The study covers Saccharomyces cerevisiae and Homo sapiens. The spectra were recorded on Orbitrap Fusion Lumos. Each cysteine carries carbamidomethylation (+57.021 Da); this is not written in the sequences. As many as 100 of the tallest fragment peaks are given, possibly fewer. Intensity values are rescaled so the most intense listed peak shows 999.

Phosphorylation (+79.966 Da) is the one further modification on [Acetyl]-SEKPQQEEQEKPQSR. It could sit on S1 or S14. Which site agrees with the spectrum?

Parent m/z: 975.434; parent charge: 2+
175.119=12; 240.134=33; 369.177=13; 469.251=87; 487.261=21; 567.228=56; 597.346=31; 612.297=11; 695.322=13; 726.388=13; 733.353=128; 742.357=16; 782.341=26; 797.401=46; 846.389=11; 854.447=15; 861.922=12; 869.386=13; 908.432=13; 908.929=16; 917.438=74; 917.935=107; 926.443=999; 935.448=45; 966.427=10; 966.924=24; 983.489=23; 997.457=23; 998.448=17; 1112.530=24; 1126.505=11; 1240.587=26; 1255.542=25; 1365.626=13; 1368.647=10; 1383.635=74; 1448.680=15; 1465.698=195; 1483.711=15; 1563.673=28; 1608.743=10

Agreement with y4 at 567.228, b11 at 1383.635 and y12 at 1563.673 is found for S14 but not for S1. Site = S14; peptide = [Acetyl]-SEKPQQEEQEKPQS[Phospho]R.

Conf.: 99%
Marked peaks: 175.119 y1, 567.228 y4, 695.322 y5, 1563.673 y12, 782.341 y12++, 846.389 y13++, 612.297 b5, 998.448 b8, 1126.505 b9, 1255.542 b10, 1383.635 b11, 1608.743 b13, 469.251 y4-H3PO4, 597.346 y5-H3PO4, 726.388 y6-H3PO4, 854.447 y7-H3PO4, 983.489 y8-H3PO4, 1112.530 y9-H3PO4, 1240.587 y10-H3PO4, 1368.647 y11-H3PO4, 1465.698 y12-H3PO4, 733.353 y12-H3PO4++, 797.401 y13-H3PO4++, 861.922 y14-H3PO4++, 369.177 b3-H2O, 1365.626 b11-H2O, 926.443 parent-H3PO4++, 966.427 parent-H2O++, 966.924 parent-NH3++